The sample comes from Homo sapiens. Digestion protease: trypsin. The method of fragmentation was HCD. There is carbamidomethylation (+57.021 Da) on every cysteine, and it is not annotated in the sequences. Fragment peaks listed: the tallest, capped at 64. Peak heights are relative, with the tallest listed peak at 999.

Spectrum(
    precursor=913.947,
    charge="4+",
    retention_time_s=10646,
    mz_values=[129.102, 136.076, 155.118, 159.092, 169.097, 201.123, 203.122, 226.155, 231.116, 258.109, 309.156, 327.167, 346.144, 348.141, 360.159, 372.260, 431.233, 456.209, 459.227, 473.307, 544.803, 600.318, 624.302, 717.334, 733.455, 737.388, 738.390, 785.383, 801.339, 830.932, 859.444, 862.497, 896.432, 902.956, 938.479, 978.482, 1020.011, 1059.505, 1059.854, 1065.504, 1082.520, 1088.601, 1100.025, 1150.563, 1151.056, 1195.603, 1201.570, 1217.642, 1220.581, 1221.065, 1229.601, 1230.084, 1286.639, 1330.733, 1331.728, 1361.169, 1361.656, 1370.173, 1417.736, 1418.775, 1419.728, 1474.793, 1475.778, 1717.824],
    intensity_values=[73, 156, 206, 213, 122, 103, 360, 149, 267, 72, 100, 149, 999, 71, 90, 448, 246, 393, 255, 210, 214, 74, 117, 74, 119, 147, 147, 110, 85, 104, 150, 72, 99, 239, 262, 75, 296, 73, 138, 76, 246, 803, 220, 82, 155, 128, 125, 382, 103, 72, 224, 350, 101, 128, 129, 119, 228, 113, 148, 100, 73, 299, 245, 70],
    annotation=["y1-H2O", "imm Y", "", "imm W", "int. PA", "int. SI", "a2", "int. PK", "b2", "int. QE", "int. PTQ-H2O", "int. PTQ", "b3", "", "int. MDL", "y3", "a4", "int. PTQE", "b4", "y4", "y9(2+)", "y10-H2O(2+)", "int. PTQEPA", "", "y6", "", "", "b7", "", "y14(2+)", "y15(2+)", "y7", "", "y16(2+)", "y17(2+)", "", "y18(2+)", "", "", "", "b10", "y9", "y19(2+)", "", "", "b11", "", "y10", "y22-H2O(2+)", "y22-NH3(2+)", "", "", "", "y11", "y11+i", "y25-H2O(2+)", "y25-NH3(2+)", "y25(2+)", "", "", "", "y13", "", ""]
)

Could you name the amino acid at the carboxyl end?
Residue: lysine (K).

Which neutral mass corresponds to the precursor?
Multiplying (m/z − 1.00728) by 4 gives a neutral mass of 3651.759 Da.

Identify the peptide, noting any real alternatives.
1) VMDLPTQEPALGTTCYASGWGSIEPEEFLTPKK, probability 99%

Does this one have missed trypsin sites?
Missed sites: 1, after K32.

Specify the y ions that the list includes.
y3, y4, y6, y7, y9, y10, y11, y13, y14, y15, y16, y17, y18, y19 and y25.

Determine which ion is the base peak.
The identity of the m/z 346.144 peak is b3: the first 3 residues (VMD), charge 1+.